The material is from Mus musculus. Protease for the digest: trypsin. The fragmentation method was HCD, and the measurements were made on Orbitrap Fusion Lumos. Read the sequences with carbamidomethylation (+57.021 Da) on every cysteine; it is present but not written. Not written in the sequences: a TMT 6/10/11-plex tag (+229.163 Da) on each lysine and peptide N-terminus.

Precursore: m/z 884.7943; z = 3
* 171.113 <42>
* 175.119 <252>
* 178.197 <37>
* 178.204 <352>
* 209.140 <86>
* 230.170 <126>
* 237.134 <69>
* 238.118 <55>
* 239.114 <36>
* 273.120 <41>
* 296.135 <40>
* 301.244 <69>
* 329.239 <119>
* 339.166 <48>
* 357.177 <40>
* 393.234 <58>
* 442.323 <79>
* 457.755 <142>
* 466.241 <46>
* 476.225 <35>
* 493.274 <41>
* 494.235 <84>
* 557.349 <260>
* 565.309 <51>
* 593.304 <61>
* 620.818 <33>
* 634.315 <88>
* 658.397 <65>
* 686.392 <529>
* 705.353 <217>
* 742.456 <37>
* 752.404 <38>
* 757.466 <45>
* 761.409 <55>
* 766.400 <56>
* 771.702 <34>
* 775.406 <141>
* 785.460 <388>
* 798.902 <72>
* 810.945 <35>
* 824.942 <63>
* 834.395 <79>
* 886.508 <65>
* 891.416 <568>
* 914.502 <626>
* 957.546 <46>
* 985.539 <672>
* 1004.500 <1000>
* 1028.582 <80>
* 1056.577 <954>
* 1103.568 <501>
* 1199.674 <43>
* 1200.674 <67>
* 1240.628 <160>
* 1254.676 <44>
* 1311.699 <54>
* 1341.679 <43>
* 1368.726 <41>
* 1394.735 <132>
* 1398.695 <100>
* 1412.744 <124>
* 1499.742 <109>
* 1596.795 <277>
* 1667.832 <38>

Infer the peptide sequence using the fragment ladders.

The precursor at m/z 884.7943 with charge 3+ has a neutral mass of 2651.361 Da.

y ions in order from the C-terminus, measured from water plus a proton (19.018):
y1 175.119: +156.101 = R
y? 634.315: +459.196 = a gap, left open
y? 705.353: +71.038 = A
y? 834.395: +129.042 = E
y? 891.416: +57.021 = G
y? 1004.500: +113.084 = L/I
y? 1103.568: +99.068 = V
y? 1240.628: +137.060 = H
y? 1341.679: +101.051 = T
y? 1398.695: +57.016 = G
y? 1499.742: +101.047 = T
y? 1596.795: +97.053 = P
y? 1667.832: +71.037 = A
Mass difference, last y ion to MH+: 984.54 = a gap, left open

The b series is read from the N-terminus and starts from a proton (1.007):
b1 329.239: +328.232 = V with the terminal +229.16
b2 442.323: +113.084 = L/I
b3 557.349: +115.026 = D
b4 686.392: +129.043 = E
b5 785.460: +99.068 = V
b6 914.502: +129.042 = E
b7 985.539: +71.037 = A
b8 1056.577: +71.038 = A
b10 1254.676: +198.099 = a gap, perhaps P + T
b11 1311.699: +57.023 = G
b12 1412.744: +101.045 = T

That gives VLDEVEAAPTGTHVLGEA<gap 459.196>R; these steps do not settle the rest. Read L as L or I.

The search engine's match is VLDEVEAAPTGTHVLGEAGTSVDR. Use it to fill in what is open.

459.196 Da is GTSVD, whose residues add up to 459.197.
Total: 2651.361 Da calculated, 2651.361 Da from the precursor.

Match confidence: near certain, 99%
Fragment matches: int LG = 171.113, y1 = 175.119, int HV-CO = 209.140, tag ion = 230.170, int HV = 237.134, int TH = 239.114, y2-NH3 = 273.120, int GTH = 296.135, a1 = 301.244, b1 = 329.239, int PTGT = 357.177, b2 = 442.323, y10-NH3++ = 494.235, b3 = 557.349, int PTGTHV = 593.304, y12++ = 620.818, y6 = 634.315, a4 = 658.397, b4 = 686.392, y7 = 705.353, a5 = 757.466, b13-H2O++ = 766.400, b13++ = 775.406, b5 = 785.460, y16++ = 798.902, b14++ = 824.942, y8 = 834.395, a6 = 886.508, y9 = 891.416, b6 = 914.502, a7 = 957.546, b7 = 985.539, y10 = 1004.500, a8 = 1028.582, b8 = 1056.577, y11 = 1103.568, y12 = 1240.628, b10 = 1254.676, b11 = 1311.699, y13 = 1341.679, b12-H2O = 1394.735, y14 = 1398.695, b12 = 1412.744, y15 = 1499.742, y16 = 1596.795, y17 = 1667.832